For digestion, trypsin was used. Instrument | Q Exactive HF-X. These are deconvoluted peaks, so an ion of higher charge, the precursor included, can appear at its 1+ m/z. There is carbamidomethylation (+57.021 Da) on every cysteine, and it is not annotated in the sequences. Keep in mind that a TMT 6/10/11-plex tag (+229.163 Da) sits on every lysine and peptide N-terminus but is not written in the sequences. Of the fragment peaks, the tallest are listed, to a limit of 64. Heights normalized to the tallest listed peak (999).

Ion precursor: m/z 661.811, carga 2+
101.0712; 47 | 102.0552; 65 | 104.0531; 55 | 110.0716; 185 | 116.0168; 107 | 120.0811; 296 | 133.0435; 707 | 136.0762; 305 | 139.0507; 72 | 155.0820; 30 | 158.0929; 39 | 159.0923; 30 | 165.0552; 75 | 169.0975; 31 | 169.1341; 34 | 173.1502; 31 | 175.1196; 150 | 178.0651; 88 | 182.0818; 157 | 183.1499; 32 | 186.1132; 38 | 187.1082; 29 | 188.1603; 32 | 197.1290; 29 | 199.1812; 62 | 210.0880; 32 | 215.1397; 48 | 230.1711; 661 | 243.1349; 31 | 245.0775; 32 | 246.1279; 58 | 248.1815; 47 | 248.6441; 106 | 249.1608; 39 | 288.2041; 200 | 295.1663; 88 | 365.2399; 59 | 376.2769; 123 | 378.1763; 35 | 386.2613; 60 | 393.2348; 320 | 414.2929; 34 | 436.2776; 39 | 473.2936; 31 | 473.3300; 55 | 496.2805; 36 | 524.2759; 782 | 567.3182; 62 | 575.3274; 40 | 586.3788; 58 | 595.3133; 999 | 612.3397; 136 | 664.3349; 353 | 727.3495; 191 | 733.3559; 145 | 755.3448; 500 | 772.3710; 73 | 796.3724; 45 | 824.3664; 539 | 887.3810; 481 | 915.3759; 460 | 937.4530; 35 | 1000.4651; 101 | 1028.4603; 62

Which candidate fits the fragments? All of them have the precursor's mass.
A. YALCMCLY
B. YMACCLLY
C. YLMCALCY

Final answer: B, YMACCLLY.

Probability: 0.99
Assigned peaks: M immonium = 104.0531, C(cam) immonium = 133.0435, Y immonium = 136.0762, y1+ = 182.0818, tag ion = 230.1711, y2+ = 295.1663, a1+ = 365.2399, b1+ = 393.2348, a2+ = 496.2805, b2+ = 524.2759, a3+ = 567.3182, b3+ = 595.3133, a4+ = 727.3495, b4+ = 755.3448, a5+ = 887.3810, b5+ = 915.3759, a6+ = 1000.4651, b6+ = 1028.4603